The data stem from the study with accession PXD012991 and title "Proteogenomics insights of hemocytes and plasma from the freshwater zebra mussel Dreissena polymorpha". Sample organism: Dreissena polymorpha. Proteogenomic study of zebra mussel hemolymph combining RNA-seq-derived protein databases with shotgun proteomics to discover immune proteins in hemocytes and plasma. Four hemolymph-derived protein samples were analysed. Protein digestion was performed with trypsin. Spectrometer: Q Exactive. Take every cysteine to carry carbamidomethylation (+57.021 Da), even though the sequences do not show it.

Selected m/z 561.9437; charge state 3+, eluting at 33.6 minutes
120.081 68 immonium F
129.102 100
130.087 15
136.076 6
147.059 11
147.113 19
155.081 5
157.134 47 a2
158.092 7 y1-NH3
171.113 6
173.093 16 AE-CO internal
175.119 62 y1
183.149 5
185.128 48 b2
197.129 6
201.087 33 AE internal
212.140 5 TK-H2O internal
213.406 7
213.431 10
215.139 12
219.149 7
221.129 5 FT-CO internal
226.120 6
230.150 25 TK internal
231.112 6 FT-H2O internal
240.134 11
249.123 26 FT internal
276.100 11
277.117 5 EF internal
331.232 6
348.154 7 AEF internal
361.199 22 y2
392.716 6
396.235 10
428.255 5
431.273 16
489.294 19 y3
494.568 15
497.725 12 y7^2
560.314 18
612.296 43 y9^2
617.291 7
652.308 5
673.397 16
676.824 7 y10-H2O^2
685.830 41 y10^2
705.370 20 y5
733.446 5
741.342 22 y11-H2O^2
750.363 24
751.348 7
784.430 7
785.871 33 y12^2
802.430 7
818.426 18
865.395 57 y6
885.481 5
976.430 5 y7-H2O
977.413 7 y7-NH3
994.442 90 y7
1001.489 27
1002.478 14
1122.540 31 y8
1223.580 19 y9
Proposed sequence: IAEFTKECSEKWR (near certain, 99%)
Mods: only the fixed ones
Theoretical neutral mass: 1682.8086 Da
Mass error: +0.4 ppm
Intensity explained: 63%
Bonds covered: 11 of 12
Precursor neutral mass: 1682.809 Da
Order not fixed by the main ion series: S9-E10